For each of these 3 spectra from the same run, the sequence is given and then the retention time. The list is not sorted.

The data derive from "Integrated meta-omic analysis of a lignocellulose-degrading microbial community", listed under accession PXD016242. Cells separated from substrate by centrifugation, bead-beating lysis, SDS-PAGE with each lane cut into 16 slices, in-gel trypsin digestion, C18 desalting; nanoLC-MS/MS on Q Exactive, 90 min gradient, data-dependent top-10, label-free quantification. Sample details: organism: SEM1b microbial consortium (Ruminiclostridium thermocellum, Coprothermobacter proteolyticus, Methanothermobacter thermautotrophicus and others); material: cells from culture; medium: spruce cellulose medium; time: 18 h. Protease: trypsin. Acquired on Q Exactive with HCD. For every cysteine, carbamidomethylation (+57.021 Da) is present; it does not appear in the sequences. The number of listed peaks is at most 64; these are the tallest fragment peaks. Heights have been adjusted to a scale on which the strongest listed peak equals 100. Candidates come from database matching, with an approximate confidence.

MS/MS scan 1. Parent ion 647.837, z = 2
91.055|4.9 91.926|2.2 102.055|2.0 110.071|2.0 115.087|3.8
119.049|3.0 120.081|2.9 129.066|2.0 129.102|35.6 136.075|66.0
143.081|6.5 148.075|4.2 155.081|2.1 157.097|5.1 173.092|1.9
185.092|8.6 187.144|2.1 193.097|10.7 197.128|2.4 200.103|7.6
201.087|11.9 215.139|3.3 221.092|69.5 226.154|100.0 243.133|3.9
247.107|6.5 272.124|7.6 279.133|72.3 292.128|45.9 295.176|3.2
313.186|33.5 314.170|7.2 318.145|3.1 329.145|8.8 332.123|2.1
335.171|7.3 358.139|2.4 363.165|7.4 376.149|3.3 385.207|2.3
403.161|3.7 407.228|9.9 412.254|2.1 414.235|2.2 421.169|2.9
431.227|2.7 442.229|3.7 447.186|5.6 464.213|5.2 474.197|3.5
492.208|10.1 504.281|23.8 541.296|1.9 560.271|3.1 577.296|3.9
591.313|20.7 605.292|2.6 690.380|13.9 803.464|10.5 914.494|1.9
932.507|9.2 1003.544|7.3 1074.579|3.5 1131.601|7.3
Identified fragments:
- imm(E), 102.055
- internal AA-CO, 115.087
- internal GA, 129.066
- imm(Y), 136.075
- internal AA, 143.081
- internal SP-CO, 157.097
- internal AE-CO, 173.092
- internal SP, 185.092
- a2, 193.097
- internal GAA, 200.103
- internal AE, 201.087
- internal EI-CO, 215.139
- b2, 221.092
- internal PK, 226.154
- internal EI, 243.133
- internal AAE, 272.124
- y2, 279.133
- b3, 292.128
- internal SPK-H2O, 295.176
- internal SPK, 313.186
- internal AEI, 314.170
- internal GAAE, 329.145
- a4, 335.171
- b4, 363.165
- internal AAEI, 385.207
- y3, 407.228
- internal VSPK, 412.254
- a5, 464.213
- b5-H2O, 474.197
- b5, 492.208
- y4, 504.281
- a6, 577.296
- y5, 591.313
- b6, 605.292
- y6, 690.380
- y7, 803.464
- y8-H2O, 914.494
- y8, 932.507
- y9, 1003.544
- y10, 1074.579
- y11, 1131.601
Top candidate: YGAAEIVSPKPY, 99%
tR = 17.9 min

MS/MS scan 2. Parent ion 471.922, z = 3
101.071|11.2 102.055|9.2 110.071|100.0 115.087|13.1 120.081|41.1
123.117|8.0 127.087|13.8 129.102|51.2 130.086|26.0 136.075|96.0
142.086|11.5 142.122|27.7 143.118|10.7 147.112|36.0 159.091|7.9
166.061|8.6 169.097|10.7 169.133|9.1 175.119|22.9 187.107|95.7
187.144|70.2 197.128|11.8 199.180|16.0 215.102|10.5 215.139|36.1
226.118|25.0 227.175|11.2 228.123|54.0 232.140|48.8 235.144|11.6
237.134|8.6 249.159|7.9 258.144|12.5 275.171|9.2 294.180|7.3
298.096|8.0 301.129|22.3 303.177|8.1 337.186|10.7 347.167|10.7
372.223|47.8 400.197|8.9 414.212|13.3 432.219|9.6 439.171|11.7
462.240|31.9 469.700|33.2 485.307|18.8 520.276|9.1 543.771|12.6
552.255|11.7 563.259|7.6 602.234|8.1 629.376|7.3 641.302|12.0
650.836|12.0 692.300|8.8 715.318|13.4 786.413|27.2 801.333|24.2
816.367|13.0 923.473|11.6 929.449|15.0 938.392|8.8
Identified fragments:
- imm(Q), 101.071
- imm(H), 110.071
- y1-H2O, 129.102
- y1-NH3, 130.086
- imm(Y), 136.075
- y1, 147.112
- imm(W), 159.091
- a2, 187.144
- b2-H2O, 197.128
- b2, 215.139
- internal PQ, 226.118
- y2-NH3, 258.144
- y2, 275.171
- internal YH, 301.129
- y3, 372.223
- internal LYH, 414.212
- internal HWD, 439.171
- y7^2, 462.240
- y4, 485.307
- y8^2, 543.771
- internal HWDL, 552.255
- internal YHWD, 602.234
- y10^2, 650.836
- y6, 786.413
- y7, 923.473
- b7, 929.449
Top candidate: ITLYHWDLPQK, 99%
tR = 22.2 min

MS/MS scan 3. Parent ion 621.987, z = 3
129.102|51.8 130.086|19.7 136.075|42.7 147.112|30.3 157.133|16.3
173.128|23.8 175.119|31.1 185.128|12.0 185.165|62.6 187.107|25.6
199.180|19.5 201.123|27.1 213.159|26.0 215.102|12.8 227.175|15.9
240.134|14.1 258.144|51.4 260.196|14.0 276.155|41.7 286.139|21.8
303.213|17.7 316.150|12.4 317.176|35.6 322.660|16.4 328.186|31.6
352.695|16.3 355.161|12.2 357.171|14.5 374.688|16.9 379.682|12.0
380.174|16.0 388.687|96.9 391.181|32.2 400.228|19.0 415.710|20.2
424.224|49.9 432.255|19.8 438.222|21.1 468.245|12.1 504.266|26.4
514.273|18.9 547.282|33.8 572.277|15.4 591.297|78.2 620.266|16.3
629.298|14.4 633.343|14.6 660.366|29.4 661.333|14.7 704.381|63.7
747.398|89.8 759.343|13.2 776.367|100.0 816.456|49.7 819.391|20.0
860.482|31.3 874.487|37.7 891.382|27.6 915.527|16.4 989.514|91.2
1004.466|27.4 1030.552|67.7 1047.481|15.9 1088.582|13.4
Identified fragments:
- y1-H2O, 129.102
- y1-NH3, 130.086
- y1, 147.112
- internal LS-CO, 173.128
- internal DV-CO, 187.107
- internal LL-CO, 199.180
- internal LS, 201.123
- internal DV, 215.102
- internal LL, 227.175
- y2-H2O, 258.144
- y2, 276.155
- internal N[Deamidated]GL, 286.139
- internal SLD, 316.150
- b5-NH3^2, 322.660
- y6^2, 352.695
- b6-H2O^2, 379.682
- b6-NH3^2, 380.174
- b6^2, 388.687
- y3, 391.181
- b3, 400.228
- b7^2, 438.222
- y4, 504.266
- b4, 514.273
- b10-NH3^2, 572.277
- y5, 591.297
- y6, 704.381
- b6-NH3, 759.343
- b6, 776.367
- y8, 874.487
- y9, 989.514
- b9, 1047.481
- y10, 1088.582
Top candidate: RKDNFDVN[Deamidated]GLLSLDEK, 99%
tR = 20.6 min